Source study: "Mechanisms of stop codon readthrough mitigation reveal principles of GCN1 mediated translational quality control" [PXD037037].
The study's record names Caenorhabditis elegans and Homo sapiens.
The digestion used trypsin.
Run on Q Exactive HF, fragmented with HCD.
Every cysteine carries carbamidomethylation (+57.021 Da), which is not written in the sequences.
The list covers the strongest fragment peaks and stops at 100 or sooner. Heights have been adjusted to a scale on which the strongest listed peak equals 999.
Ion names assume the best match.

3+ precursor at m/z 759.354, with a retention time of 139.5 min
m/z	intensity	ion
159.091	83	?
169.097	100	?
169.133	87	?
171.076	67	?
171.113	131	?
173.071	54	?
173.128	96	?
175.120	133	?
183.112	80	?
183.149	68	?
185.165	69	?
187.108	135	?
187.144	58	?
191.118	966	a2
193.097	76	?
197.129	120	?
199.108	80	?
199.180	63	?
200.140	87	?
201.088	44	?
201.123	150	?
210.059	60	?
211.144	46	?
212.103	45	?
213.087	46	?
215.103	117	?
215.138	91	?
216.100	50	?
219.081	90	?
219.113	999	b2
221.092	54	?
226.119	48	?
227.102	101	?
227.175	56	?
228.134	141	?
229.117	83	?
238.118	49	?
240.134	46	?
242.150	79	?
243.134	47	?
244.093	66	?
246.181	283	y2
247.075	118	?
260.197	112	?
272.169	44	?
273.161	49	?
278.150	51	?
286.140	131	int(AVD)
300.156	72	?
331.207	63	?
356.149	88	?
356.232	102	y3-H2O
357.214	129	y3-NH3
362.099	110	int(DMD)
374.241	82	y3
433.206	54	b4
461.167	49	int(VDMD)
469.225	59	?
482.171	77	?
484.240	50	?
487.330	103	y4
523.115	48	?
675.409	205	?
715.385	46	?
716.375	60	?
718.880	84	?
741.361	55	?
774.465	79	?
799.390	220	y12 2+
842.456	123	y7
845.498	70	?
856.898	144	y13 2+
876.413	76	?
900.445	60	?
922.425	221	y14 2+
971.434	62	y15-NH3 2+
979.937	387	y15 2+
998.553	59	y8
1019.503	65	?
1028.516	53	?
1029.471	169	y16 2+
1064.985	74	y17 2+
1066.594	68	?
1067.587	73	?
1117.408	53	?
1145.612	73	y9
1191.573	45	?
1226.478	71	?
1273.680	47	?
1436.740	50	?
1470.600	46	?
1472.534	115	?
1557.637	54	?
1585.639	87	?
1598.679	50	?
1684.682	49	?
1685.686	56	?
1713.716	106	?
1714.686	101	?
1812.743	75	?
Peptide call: FAVDMDCYQ[Deamidated]FRPEEIQVK
Confidence: 80%
Close rivals: something else (20%)
Neutral mass: 2275.040 Da